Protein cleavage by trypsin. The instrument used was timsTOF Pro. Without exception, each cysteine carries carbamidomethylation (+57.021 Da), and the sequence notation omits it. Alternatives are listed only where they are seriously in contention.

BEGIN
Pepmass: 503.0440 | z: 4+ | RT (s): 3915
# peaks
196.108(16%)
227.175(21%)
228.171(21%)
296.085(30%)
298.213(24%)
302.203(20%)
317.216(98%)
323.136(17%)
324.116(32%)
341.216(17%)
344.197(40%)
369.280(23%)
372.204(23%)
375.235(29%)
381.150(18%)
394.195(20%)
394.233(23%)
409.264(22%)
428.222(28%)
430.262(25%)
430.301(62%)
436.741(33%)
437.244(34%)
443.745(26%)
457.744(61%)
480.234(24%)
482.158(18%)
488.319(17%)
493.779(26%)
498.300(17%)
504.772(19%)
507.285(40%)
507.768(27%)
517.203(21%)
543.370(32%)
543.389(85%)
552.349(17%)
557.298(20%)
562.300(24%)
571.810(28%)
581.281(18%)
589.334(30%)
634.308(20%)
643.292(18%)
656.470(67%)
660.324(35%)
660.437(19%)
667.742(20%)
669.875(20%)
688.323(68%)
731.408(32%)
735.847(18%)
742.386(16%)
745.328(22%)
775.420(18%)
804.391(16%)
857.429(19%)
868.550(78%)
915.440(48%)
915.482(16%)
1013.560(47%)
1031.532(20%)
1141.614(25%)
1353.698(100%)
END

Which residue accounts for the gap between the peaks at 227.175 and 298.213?
The residue mass of alanine (A) is 71.037, which matches the gap of 71.038.

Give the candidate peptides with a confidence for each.
#1 LLAVHHENVQPDILILGK | confident

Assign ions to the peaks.
317.216 is y3 | 430.301 is y4 | 543.389 is y5 | 656.470 is y6 | 868.550 is y8 | 669.875 is y12^2 | 227.175 is b2 | 298.213 is b3 | 457.744 is b8^2 | 1013.560 is b9 | 507.285 is b9^2 | 1141.614 is b10 | 1353.698 is b12 | 562.300 is b10-18^2 | 381.150 is int. HEN

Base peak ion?
You are looking at b12 at m/z 1353.698, which corresponds to the first 12 residues (LLAVHHENVQPD), charge 1+.

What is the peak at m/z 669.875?
m/z 669.875: y12^2, the last 12 residues (ENVQPDILILGK), charge 2+.

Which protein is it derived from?
ornithine aminotransferase (BKM63_22545, A0A1J7CDK2), residues 248 to 265; number of other genes with the same peptide: 1.